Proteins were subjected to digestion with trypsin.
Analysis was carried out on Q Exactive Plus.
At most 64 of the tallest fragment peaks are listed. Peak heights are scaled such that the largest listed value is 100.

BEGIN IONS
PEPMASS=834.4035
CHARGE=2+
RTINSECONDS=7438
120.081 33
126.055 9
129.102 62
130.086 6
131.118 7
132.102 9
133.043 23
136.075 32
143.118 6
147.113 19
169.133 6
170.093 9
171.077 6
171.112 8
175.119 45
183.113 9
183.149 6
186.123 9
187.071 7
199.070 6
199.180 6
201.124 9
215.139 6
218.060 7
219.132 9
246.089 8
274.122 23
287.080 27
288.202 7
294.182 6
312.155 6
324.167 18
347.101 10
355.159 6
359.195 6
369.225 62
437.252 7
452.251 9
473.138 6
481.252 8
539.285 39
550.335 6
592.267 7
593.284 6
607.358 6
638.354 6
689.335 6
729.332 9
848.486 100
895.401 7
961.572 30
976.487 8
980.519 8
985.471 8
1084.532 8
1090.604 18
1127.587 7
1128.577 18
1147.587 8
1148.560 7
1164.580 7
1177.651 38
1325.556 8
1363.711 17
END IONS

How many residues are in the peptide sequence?
16 residues in total.

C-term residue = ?
Lysine (K)

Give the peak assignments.
y1 +K	147.113
y2 +F	294.182
y4 +SA	452.251
y5 +S	539.285
y6 +V	638.354
y8 +PL	848.486
y9 +L	961.572
y10 +Q(deam)	1090.604
y11 +S	1177.651
y13 +GE	1363.711
y1-H2O	129.102
y1-NH3	130.086
b3-H2O	287.080
b5-H2O	473.138
internal-C(cam)GE	347.101
Imm-F	120.081
Imm-C(cam)	133.043

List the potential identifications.
GSC(cam)GESQ(deam)LPLVSSAFK
Probability: 99%

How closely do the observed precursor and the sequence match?
Theoretical m/z = 834.4009, thus error = +3.1 ppm.

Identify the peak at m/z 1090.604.
For m/z 1090.604, the assignment is y10: the last 10 residues (QLPLVSSAFK), charge 1+.